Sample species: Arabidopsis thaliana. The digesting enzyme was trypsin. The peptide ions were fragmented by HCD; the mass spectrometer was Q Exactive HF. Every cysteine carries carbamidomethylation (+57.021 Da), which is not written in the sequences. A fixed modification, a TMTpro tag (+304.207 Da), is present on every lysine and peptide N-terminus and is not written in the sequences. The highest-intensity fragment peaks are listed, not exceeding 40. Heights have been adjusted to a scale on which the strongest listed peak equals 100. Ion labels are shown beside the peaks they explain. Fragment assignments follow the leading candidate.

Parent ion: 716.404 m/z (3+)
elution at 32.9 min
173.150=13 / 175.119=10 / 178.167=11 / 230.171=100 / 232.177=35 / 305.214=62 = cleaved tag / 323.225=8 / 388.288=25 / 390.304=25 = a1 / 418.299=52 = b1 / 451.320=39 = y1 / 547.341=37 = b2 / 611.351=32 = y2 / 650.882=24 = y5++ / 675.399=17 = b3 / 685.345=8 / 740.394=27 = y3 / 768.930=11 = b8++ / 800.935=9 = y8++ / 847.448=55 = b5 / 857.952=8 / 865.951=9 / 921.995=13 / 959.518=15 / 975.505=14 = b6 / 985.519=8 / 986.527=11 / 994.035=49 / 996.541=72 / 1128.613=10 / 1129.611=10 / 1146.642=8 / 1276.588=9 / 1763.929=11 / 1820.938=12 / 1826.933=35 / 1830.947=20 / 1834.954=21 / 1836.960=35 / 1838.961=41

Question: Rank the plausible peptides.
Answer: LEQGDQKECK
Match probability: 0.99